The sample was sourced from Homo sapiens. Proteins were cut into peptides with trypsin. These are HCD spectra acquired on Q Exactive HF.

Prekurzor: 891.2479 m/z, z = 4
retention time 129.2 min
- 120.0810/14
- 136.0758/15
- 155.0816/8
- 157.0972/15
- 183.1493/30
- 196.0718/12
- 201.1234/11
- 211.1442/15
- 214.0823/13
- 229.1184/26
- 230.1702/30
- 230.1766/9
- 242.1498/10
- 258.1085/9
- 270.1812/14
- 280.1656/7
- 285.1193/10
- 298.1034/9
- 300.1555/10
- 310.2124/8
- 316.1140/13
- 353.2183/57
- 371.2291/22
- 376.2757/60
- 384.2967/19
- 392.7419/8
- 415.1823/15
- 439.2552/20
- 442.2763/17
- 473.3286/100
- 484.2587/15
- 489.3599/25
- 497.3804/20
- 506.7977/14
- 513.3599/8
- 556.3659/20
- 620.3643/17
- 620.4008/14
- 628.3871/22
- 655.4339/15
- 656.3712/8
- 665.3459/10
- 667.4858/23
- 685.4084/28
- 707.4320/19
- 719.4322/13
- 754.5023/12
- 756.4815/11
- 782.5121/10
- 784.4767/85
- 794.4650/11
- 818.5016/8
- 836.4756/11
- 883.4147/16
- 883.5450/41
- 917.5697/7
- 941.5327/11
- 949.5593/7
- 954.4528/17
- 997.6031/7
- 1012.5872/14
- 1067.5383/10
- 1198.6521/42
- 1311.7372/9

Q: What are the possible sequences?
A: [TMT6plex]-GLIDGVVEADLVEALQEFGPISYVVVM[Oxidation]PK[TMT6plex]
Confidence in the match: confident, 99%

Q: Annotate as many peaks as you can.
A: 376.2757 y1, 473.3286 y2, 620.3643 y3, 719.4322 y4, 818.5016 y5, 917.5697 y6, 513.3599 b3, 628.3871 b4, 685.4084 b5, 784.4767 b6, 883.5450 b7, 1012.5872 b8, 1198.6521 b10, 1311.7372 b11, 556.3659 y3-CH4SO, 655.4339 y4-CH4SO, 754.5023 y5-CH4SO, 756.4815 a6, 298.1034 int. EAD-H2O, 300.1555 int. VEA, 316.1140 int. EAD, 415.1823 int. VEAD, 120.0810 imm F, 136.0758 imm Y, 230.1702 cleaved tag

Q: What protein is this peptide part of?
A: Heterogeneous nuclear ribonucleoprotein L (HNRNPL, P14866), residues 108 to 136.

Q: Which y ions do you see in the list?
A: y1, y2, y3, y4, y5 and y6.